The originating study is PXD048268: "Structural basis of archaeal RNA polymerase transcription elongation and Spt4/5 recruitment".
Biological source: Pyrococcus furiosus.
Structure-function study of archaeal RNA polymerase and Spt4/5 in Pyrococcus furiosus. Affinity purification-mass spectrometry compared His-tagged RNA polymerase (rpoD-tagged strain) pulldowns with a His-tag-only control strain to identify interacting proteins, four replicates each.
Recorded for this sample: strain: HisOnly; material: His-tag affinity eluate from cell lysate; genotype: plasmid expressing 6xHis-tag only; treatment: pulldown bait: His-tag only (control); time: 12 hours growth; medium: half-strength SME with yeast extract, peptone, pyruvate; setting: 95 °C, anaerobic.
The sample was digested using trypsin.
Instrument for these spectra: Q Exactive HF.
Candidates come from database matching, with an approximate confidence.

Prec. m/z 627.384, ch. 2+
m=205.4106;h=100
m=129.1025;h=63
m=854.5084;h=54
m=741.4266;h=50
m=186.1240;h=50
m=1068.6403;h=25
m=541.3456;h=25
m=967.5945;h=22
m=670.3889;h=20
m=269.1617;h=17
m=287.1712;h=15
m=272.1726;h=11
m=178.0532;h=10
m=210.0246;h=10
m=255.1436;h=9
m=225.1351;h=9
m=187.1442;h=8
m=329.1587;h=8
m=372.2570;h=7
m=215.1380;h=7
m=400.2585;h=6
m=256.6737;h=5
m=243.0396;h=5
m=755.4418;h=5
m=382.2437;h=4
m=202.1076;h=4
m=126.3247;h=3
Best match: GKTIIAEAVVPR
Certainty: 99%
Mods: none
Elemental formula: C56H100N16O16
Monoisotopic mass: 1252.7503 Da
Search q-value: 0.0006
Species: Pyrococcus furiosus
Neutral mass: 1252.753 Da
Order not shown by the fragments: G1-K2, A8-V10, P11-R12
Peaks accounted for: 854.5084 [y8] | 741.4266 [y7] | 186.1240 [b2] | 1068.6403 [y10] | 541.3456 [y5] | 967.5945 [y9] | 670.3889 [y6] | 269.1617 [b3-H2O] | 287.1712 [b3] | 272.1726 [y2] | 255.1436 [y2-NH3] | 187.1442 [int(TI-CO)] | 215.1380 [int(TI)] | 400.2585 [b4] | 382.2437 [b4-H2O]